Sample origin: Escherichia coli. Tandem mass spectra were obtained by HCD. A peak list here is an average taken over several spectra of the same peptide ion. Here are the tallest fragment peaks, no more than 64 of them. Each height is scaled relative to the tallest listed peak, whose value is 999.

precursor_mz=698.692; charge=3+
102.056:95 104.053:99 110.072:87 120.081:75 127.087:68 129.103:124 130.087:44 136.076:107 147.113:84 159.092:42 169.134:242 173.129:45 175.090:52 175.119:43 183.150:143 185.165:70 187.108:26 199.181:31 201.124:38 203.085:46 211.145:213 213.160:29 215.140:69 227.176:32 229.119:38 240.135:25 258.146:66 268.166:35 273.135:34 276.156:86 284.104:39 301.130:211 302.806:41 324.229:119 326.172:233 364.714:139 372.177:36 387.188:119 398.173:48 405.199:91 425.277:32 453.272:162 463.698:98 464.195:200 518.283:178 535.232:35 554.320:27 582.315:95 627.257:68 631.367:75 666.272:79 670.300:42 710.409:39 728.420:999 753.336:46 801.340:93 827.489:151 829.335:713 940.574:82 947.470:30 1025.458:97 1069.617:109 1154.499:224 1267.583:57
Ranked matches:
#1 YHYYAMPVELVPLLEEK (confidence 99%)
Calculated mass: 2093.0544 Da | Stretches of unproven order: Y1-H2, A5-M6
Fragment assignments: 147.113 = y(1), 276.156 = y(2), 405.199 = y(3), 518.283 = y(4), 631.367 = y(5), 728.420 = y(6), 364.714 = y(6)++, 827.489 = y(7), 940.574 = y(8), 1069.617 = y(9), 301.130 = b(2), 464.195 = b(3), 627.257 = b(4), 829.335 = b(6), 463.698 = b(7)++, 1025.458 = b(8), 1154.499 = b(9), 1267.583 = b(10), 129.103 = y(1)-H2O, 130.087 = y(1)-NH3, 258.146 = y(2)-H2O, 387.188 = y(3)-H2O, 710.409 = y(6)-H2O, 273.135 = a(2), 801.340 = a(6), 175.090 = AM-CO internal, 183.150 = PL-CO internal, 185.165 = LV-CO internal, 199.181 = LL-CO internal, 201.124 = VE-CO internal, 203.085 = AM internal, 211.145 = PL internal, 213.160 = LV internal, 227.176 = LL internal, 229.119 = VE internal, 324.229 = PLL internal, 326.172 = PVE internal, 372.177 = LEE internal, 398.173 = YYA internal, 453.272 = PLLE internal, 535.232 = HYYA internal, 582.315 = PLLEE internal, 102.056 = imm E, 104.053 = imm M, 110.072 = imm H, 136.076 = imm Y